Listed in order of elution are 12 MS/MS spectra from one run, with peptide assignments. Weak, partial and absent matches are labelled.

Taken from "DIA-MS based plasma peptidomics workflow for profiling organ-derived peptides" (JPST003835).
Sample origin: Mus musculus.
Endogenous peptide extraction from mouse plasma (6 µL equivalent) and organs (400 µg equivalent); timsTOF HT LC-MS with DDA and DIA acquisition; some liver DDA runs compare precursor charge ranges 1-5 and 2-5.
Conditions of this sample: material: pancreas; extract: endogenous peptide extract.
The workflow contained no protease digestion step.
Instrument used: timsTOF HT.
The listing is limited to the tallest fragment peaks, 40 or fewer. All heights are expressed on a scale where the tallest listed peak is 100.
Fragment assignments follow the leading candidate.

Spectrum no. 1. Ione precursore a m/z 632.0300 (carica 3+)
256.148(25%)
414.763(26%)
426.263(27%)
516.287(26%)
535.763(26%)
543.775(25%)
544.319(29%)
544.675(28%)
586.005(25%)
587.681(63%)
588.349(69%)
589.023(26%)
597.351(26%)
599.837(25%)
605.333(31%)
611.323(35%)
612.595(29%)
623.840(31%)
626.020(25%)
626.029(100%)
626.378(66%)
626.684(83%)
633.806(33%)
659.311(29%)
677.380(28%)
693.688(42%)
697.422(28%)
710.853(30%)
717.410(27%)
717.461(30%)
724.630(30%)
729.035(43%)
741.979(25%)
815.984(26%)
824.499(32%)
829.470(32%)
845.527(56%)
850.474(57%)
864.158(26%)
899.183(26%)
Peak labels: {"717.461": "y_6", "845.527": "y_7 +Q", "850.474": "b_8", "605.333": "b_6-NH3", "516.287": "b_10-H2O++", "829.470": "b_15-H2O++", "626.029": "precursor-H2O+++"}
Proposed peptide: ELGPKPEVAQQTRKILS
ID confidence: uncertain, 60%
Other contenders: another sequence or form [uncertain, 40%]

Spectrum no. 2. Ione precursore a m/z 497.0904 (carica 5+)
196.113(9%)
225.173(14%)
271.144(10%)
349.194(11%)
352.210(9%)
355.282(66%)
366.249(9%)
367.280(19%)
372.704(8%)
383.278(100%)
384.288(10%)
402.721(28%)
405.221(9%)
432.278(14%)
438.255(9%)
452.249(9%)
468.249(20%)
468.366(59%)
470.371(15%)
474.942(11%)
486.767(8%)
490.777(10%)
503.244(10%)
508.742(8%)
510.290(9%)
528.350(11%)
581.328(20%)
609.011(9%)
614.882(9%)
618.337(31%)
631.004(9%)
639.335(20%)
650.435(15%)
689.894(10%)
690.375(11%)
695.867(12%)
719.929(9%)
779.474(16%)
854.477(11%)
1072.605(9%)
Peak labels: {"510.290": "y_4", "581.328": "y_5 +A", "695.867": "y_13++", "383.278": "b_3 +RLL", "650.435": "b_6 +LPG", "779.474": "b_7 +E", "614.882": "b_11++", "618.337": "y_12-H2O++", "366.249": "b_3-NH3", "355.282": "a_3"}
Proposed peptide: RLLLPGELAKHAVSEGTKAVTKY
ID confidence: probable, 90%

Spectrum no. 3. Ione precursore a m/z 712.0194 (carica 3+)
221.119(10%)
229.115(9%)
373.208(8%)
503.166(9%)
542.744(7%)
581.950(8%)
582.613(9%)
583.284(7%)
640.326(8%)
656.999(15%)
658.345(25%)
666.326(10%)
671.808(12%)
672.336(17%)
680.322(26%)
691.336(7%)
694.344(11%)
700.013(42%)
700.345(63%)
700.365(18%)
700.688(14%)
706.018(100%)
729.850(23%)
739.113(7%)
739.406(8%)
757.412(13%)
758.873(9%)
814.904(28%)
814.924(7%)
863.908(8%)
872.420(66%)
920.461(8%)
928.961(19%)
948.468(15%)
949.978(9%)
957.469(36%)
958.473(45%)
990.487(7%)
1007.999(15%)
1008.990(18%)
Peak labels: {"503.166": "b_4", "680.322": "b_12++", "729.850": "b_13++ +V", "814.904": "b_15++ +GI", "872.420": "b_16++ +D", "928.961": "b_17++ +L", "957.469": "b_18++ +G", "1007.999": "b_19++ +T", "373.208": "y_4-H2O", "658.345": "y_7-H2O", "757.412": "y_8-H2O", "542.744": "b_9-H2O++", "671.808": "b_12-NH3++", "863.908": "b_16-NH3++", "920.461": "b_17-NH3++", "948.468": "b_18-H2O++", "706.018": "precursor-H2O+++"}
Proposed peptide: EEEDKKEDVGTVVGIDLGTT
ID confidence: probable, 90%

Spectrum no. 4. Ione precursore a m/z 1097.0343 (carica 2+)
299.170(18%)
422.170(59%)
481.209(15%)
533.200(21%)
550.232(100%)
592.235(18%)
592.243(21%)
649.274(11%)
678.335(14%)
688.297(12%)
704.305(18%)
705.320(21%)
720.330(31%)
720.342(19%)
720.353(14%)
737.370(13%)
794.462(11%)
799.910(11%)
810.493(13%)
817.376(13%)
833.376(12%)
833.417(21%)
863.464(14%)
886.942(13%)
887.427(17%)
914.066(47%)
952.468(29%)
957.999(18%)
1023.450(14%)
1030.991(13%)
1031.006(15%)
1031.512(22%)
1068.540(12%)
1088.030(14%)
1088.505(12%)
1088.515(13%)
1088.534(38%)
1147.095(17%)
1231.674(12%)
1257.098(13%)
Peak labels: {"422.170": "y_4", "550.232": "y_5 +Q", "720.330": "y_7 +GL", "833.417": "y_8 +I", "592.235": "b_5", "705.320": "b_6 +L", "833.376": "b_7 +Q", "737.370": "b_13++", "1031.006": "b_19++", "533.200": "y_5-NH3", "688.297": "b_6-NH3", "1088.030": "precursor-H2O++", "1088.515": "precursor-NH3++", "299.170": "int(GLQ)", "1031.512": "b_19++ isotope"}
Proposed peptide: FSDNQLQEGKNVIGLQMGTN
ID confidence: probable, 90%

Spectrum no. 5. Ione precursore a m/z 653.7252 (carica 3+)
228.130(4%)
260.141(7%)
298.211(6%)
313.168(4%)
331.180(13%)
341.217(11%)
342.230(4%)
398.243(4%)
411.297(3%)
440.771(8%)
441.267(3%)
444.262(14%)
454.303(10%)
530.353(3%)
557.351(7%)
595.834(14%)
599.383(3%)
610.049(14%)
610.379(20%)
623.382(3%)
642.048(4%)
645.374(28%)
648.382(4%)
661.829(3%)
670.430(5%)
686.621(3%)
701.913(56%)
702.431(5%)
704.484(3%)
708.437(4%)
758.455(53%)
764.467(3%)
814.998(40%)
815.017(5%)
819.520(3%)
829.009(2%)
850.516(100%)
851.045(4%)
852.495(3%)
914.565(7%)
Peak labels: {"599.383": "y_5", "595.834": "y_11++", "645.374": "y_12++ +V", "701.913": "y_13++ +L", "758.455": "y_14++ +I", "814.998": "y_15++ +L", "850.516": "y_16++ +A", "914.565": "y_17++ +K", "610.049": "y_17+++", "260.141": "b_2 +MK", "331.180": "b_3 +A", "444.262": "b_4 +L", "557.351": "b_5 +I", "670.430": "b_6 +L", "313.168": "b_3-H2O", "298.211": "int(ALI)", "411.297": "int(ALIL)", "610.379": "y_17+++ isotope"}
Proposed peptide: MKALILVGGYGTRLRPLT
ID confidence: probable, 90%

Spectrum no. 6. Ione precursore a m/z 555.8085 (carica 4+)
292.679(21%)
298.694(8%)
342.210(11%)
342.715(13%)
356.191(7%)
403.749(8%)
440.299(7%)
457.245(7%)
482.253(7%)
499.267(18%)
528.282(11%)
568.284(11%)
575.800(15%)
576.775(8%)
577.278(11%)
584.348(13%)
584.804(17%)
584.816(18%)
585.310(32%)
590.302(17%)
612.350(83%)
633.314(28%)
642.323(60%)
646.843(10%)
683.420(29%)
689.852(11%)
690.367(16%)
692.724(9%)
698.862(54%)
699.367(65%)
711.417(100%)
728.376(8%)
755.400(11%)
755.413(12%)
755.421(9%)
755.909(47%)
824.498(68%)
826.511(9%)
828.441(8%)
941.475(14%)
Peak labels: {"356.191": "y_3 +HSL", "457.245": "y_4 +T", "728.376": "y_6 +RD", "941.475": "y_8 +NV", "584.804": "y_10++ +NL", "642.323": "y_11++ +D", "698.862": "y_12++ +L", "755.400": "y_13++ +L", "692.724": "y_18+++", "499.267": "b_5", "612.350": "b_6 +L", "711.417": "b_7 +V", "824.498": "b_8 +L", "575.800": "y_10-H2O++", "633.314": "y_11-H2O++", "689.852": "y_12-H2O++", "403.749": "b_8-H2O++", "584.348": "a_6", "683.420": "a_7", "699.367": "y_12++ isotope"}
Proposed peptide: SGPRTLVLLDNLNVRDTHSL
ID confidence: secure, 99%

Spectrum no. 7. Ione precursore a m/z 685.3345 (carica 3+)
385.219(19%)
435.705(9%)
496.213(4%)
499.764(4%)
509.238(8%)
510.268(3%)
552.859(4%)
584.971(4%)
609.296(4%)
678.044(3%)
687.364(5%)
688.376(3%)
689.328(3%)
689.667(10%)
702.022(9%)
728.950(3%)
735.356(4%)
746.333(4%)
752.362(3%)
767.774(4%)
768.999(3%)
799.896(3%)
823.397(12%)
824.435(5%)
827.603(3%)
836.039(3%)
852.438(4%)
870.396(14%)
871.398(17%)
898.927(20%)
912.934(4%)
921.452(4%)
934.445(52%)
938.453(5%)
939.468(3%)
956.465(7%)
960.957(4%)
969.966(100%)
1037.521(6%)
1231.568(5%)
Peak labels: {"938.453": "y_9", "1037.521": "y_10 +V", "385.219": "b_3 +RLD", "870.396": "b_8", "435.705": "b_8++", "509.238": "b_9++ +F", "1231.568": "b_11 +VD", "898.927": "b_16++", "934.445": "b_17++ +A", "969.966": "b_18++ +A", "510.268": "y_10-H2O++", "960.957": "b_18-H2O++"}
Proposed peptide: RLDPSDADFVDVIHTDAAP
ID confidence: probable, 90%

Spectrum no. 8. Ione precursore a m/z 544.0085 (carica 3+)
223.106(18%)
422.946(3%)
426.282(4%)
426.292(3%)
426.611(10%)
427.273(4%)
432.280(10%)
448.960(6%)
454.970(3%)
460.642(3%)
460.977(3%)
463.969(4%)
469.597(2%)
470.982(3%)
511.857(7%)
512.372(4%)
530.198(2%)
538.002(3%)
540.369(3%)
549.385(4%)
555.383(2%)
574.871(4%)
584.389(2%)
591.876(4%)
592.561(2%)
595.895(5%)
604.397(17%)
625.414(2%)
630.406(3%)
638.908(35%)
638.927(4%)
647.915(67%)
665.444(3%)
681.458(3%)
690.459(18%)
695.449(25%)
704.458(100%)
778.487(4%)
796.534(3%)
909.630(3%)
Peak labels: {"223.106": "y_2 +FG", "796.534": "b_7", "909.630": "b_8 +L", "511.857": "b_9++ +I", "540.369": "b_10++ +G", "604.397": "b_11++ +Q", "647.915": "b_12++ +S", "704.458": "b_13++ +L", "595.895": "b_11-NH3++", "638.908": "b_12-H2O++", "695.449": "b_13-H2O++", "538.002": "precursor-H2O+++"}
Proposed peptide: KNKLKLALIGQSLFG
ID confidence: secure, 99%

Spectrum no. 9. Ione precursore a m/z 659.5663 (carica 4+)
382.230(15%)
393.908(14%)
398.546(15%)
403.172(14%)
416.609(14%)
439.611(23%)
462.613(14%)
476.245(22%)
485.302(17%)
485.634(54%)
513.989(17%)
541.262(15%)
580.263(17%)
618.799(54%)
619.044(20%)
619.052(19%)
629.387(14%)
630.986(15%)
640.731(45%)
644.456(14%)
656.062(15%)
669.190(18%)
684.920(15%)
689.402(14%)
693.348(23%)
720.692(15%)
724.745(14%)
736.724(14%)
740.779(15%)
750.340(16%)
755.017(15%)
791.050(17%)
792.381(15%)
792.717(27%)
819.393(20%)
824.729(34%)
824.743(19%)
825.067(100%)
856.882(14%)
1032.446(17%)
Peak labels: {"580.263": "y_4", "693.348": "y_5 +I", "541.262": "y_8++ +MEK", "856.882": "y_13++", "792.381": "y_19+++", "824.729": "y_20+++ +P", "618.799": "y_20++++", "619.052": "y_20++++ isotope", "792.717": "y_19+++ isotope"}
Proposed peptide: YPIEHGIITNWDDMEKIWHHT
ID confidence: probable, 90%

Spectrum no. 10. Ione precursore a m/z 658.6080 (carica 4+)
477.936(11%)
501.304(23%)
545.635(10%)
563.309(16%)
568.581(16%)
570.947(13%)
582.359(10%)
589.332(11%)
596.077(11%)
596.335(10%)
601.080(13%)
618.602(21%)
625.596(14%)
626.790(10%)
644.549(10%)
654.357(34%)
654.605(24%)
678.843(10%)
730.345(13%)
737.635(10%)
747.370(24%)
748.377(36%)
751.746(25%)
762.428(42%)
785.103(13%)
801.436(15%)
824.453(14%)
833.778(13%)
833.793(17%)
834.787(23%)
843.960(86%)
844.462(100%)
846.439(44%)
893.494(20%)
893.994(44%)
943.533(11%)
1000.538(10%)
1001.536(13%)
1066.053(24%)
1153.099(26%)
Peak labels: {"762.428": "y_14++", "843.960": "y_15++ +Y", "893.494": "y_16++ +V", "1000.538": "y_18++ +DV", "1066.053": "y_19++ +M", "801.436": "y_22+++ +VTA", "501.304": "b_5", "747.370": "b_7 +MD", "846.439": "b_8 +V", "833.793": "b_22+++", "730.345": "b_7-NH3", "844.462": "b_15-NH3++", "654.357": "precursor-NH3++++", "654.605": "precursor-NH3++++ isotope"}
Proposed peptide: KTVTAMDVVYALKRQGRTLYGFGG
ID confidence: probable, 90%

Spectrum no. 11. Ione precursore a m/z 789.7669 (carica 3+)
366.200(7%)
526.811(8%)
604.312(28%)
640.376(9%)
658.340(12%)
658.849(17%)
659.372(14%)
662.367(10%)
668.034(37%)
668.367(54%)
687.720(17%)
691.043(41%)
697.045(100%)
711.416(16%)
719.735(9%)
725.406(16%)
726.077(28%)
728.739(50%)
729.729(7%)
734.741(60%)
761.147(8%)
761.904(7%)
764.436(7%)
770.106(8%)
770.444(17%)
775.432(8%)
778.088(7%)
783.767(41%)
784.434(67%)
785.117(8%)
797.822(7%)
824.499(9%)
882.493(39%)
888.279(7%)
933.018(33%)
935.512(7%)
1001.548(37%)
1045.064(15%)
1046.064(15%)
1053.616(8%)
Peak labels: {"366.200": "y_3 +SLF", "604.312": "y_5 +TH", "658.340": "y_11++", "711.416": "b_7", "824.499": "b_8 +L", "526.811": "b_10++ +LD", "640.376": "b_12++ +NL", "882.493": "b_16++", "933.018": "b_17++ +T", "1001.548": "b_18++ +H", "1045.064": "b_19++ +S", "783.767": "precursor-H2O+++"}
Proposed peptide: SGPRTLVLLDNLNVRDTHSLF
ID confidence: probable, 90%

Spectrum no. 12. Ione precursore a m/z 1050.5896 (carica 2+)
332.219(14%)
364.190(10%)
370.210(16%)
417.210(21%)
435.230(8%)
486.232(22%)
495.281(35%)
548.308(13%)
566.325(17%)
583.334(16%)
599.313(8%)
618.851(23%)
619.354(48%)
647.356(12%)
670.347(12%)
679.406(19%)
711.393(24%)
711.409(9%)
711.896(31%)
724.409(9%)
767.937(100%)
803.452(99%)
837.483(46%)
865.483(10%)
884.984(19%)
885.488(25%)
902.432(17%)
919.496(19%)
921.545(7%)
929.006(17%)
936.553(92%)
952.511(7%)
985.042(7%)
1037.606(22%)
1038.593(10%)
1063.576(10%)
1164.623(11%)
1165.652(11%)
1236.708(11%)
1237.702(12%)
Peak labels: {"332.219": "y_3 +SLL", "495.281": "y_4 +Y", "566.325": "y_5 +A", "679.406": "y_6 +I", "1063.576": "y_11", "1164.623": "y_12 +T", "921.545": "y_18++", "724.409": "b_6", "837.483": "b_7 +L", "936.553": "b_8 +V", "1037.606": "b_9 +T", "1165.652": "b_11 +GA", "583.334": "b_11++", "1236.708": "b_12 +A", "618.851": "b_12++", "647.356": "b_13++ +G", "711.393": "b_14++ +Q", "767.937": "b_15++ +I", "803.452": "b_16++ +A", "884.984": "b_17++ +Y", "985.042": "b_19++ +SL", "548.308": "y_5-H2O", "919.496": "b_18-H2O++", "364.190": "int(YSL)", "370.210": "int(AGQI)", "711.896": "b_14++ isotope", "885.488": "b_17++ isotope", "1237.702": "b_12 isotope"}
Proposed peptide: [Acetyl]-SEPIRVLVTGAAGQIAYSLL
ID confidence: secure, 99%